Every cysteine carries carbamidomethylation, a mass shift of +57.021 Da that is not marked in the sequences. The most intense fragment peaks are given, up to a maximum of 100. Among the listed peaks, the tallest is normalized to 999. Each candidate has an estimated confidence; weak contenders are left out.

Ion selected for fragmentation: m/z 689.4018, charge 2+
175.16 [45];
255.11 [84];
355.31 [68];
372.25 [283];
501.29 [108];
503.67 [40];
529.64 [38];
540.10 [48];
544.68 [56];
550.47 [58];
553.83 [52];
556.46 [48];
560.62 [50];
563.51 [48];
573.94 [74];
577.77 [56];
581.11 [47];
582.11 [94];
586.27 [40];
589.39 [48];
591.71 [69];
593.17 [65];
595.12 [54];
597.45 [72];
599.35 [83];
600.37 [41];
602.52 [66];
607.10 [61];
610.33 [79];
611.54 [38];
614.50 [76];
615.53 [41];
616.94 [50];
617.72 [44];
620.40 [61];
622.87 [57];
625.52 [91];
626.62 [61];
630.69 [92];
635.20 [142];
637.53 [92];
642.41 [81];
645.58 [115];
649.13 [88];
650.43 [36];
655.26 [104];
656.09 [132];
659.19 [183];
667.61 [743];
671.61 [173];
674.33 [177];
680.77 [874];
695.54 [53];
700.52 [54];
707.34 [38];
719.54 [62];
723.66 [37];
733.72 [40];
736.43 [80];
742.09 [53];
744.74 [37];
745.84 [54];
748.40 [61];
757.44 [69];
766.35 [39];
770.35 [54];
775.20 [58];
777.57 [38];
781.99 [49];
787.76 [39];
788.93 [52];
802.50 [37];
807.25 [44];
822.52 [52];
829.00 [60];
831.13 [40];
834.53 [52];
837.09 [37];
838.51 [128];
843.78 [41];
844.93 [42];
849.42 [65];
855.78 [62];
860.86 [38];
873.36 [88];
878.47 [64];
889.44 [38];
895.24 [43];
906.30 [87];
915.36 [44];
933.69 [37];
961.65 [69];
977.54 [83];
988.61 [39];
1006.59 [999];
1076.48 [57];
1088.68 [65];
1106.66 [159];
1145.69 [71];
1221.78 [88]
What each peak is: y1 +R (175.16), y6 (642.41), y8 +PV (838.51), y10 +PA (1006.59), y11 2+ +R (582.11), b3 +SKR (372.25), b7 (736.43), b11 (1106.66), y2-NH3 (255.11), y11-NH3 (1145.69), b6-NH3 (620.40), b7-NH3 (719.54), b11-H2O (1088.68), parent-H2O 2+ (680.77)
Peptide call: SKRPAPVPTATPR
Assignment confidence: 0.99
Modifications: none; Matched intensity: 33%; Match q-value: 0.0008; Taxon: Pogona vitticeps; Measured neutral mass: 1376.789 Da; Order not shown by the fragments: S1-K2, P4-A5, P6-V7, P8-T11

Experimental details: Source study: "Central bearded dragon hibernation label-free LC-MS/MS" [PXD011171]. The sample originates from Pogona vitticeps. Peptides were produced with trypsin as the protease. Spectra from Orbitrap Fusion Lumos. Low-resolution MS/MS; allow 0.5 m/z on fragment masses.